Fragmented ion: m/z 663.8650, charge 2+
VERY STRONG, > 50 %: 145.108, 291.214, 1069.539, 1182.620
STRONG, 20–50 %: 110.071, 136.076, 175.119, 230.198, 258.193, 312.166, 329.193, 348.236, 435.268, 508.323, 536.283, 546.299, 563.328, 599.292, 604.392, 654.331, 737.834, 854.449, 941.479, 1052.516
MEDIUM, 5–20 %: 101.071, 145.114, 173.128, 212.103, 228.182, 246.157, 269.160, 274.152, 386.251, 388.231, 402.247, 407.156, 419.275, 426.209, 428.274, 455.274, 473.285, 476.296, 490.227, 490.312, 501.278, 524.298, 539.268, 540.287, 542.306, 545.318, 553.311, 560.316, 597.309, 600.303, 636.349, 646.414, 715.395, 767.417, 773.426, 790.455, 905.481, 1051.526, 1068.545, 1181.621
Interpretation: (itraq4)-IQSSIGGPNPGR
Est. probability: 99%
PTMs: an iTRAQ 4-plex tag on the N-terminus
Molecular formula: C53[13C]3H95N18[15N]O18
Intensity explained: 43%
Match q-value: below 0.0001
Protein: NHL repeat-containing protein 2 (Nhlrc2, Q8BZW8)
Protein positions: 257-268
Taxon: Mus musculus
Neutral mass: 1325.715 Da
Residues whose order the peaks leave open: P8-N9, P10-G11
Assigned peaks:
101.071  Q immonium
145.108  tag ion
175.119  y1+
212.103  internal GGP
230.198  a1+
258.193  b1+
312.166  y3-NH3+
329.193  y3+
386.251  b2+
426.209  y4-NH3+
455.274  b3-H2O+
473.285  b3+
540.287  y5+
542.306  b4-H2O+
560.316  b4+
597.309  y6+
654.331  y7+
767.417  y8+
854.449  y9+
941.479  y10+
1051.526  y11-H2O+
1052.516  y11-NH3+
1069.539  y11+

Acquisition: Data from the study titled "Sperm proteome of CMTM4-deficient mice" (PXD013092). The sample comes from Mus musculus. Experimental condition: material: sperm; itraq mix: Cmtm4 knockout and wild type. The enzyme used for digestion was trypsin. Analysis was carried out on Q Exactive.